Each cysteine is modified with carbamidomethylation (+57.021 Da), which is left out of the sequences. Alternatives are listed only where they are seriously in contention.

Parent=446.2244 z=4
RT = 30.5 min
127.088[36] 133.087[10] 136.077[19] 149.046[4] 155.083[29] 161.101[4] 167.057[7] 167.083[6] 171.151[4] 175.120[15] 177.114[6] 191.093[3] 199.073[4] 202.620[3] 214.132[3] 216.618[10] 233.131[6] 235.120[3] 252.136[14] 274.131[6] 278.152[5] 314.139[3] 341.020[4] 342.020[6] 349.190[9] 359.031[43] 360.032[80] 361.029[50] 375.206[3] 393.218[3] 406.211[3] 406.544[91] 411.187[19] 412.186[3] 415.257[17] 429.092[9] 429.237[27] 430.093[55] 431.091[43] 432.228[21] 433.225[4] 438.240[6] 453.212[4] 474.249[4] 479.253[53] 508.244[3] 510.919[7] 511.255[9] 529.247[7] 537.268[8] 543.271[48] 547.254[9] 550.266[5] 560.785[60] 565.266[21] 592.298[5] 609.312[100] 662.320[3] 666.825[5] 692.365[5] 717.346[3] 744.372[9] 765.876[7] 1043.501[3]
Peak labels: y(1) +R = 175.120; y(3) +YD = 453.212; y(4) +P = 550.266; y(6) +PP = 744.372; y(8)²⁺ +GR = 479.253; y(9)²⁺ +Y = 560.785; y(10)²⁺ +P = 609.312; y(10)³⁺ = 406.544; y(11)²⁺ +D = 666.825; y(12)²⁺ +T = 717.346; y(13)²⁺ +P = 765.876; y(13)³⁺ = 510.919; y(14)³⁺ +P = 543.271; b(2) +GP = 155.083; b(3) +P = 252.136; b(4) +P = 349.190; b(6) +TD = 565.266; b(7) +P = 662.320; b(5)-H2O = 432.228; b(6)-H2O = 547.254; a(2) = 127.088; a(6) = 537.268; internal-GR = 214.132; internal-PTD = 314.139; internal-PPPT = 393.218; internal-PPTD = 411.187; internal-PYGR = 474.249; internal-PPPTD = 508.244; imm. Y = 136.077; y(13)³⁺ isotope = 511.255
Best candidate: GPPPTDPYGRPPPYDR
ID confidence: 0.99
PTMs: none; Molecular formula: C81H116N22O24; Precursor error: +8.5 ppm; Matched intensity: 58%; Bond coverage: 11 of 15; Source protein: Cleavage and polyadenylation specificity factor subunit 6 (CPSF6, Q16630); Taxon: Homo sapiens; Precursor neutral mass: 1780.868 Da; Residues whose order the peaks leave open: G1-P2, G9-R10, Y14-D15

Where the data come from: Organism(s): Homo sapiens. The proteins were cleaved with trypsin. Fragmented by HCD.